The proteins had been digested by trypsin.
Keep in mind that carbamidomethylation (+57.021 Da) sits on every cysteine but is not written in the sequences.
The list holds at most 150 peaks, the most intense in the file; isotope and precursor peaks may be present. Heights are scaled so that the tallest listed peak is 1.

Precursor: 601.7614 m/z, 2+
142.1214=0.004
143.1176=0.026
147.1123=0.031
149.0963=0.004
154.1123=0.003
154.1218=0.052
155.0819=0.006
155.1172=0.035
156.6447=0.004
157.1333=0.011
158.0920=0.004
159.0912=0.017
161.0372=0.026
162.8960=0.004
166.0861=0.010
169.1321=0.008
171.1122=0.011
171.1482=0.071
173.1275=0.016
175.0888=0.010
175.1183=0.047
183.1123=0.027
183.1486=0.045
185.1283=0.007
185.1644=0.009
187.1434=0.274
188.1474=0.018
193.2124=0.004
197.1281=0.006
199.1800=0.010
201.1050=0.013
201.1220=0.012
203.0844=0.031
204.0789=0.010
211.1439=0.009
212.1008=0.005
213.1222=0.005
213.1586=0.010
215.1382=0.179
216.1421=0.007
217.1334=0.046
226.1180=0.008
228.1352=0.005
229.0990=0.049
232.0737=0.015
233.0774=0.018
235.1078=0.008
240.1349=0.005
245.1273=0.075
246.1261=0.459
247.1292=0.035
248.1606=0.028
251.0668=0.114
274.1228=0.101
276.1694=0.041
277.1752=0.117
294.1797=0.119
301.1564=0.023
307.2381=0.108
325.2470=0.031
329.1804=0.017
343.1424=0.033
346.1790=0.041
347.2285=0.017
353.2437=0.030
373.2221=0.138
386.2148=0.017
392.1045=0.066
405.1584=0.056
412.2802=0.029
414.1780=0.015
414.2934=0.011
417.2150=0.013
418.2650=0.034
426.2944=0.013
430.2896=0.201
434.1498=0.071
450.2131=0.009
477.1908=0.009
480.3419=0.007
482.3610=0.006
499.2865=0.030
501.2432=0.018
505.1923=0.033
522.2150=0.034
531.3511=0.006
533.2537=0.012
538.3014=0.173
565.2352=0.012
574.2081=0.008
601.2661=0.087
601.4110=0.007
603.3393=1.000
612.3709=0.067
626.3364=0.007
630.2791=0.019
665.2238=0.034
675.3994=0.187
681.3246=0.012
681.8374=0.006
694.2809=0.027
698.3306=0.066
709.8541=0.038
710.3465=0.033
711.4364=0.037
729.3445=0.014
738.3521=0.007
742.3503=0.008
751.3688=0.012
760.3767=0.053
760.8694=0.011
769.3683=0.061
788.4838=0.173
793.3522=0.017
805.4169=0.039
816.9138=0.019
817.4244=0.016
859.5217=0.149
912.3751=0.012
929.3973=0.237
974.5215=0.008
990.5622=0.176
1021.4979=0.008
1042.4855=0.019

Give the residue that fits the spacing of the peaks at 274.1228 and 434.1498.
Spacing 160.0270 -> cysteine (C) with carbamidomethylation, residue mass 160.0306.

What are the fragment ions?
y1 +F (166.0861), y2 +K (294.1797), y4 +PF (538.3014), y5 +C (698.3306), y6 +A (769.3683), y7 +C (929.3973), y8 +L (1042.4855), b2 +CL (274.1228), b3 +C (434.1498), b4 +A (505.1923), b5 +C (665.2238), y2-H2O (276.1694), y7-NH3 (912.3751), a2 (246.1261), a4 (477.1908), int. PFK (373.2221), int. CAC (392.1045), int. CPF (405.1584), int. CPFK (533.2537), a2 isotope (247.1292)

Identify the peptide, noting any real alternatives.
CLCACPFKF
Match probability: 0.99

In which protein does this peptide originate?
Complement component C9 (C9, P02748), residues 526 to 534.

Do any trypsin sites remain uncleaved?
1, located after K8.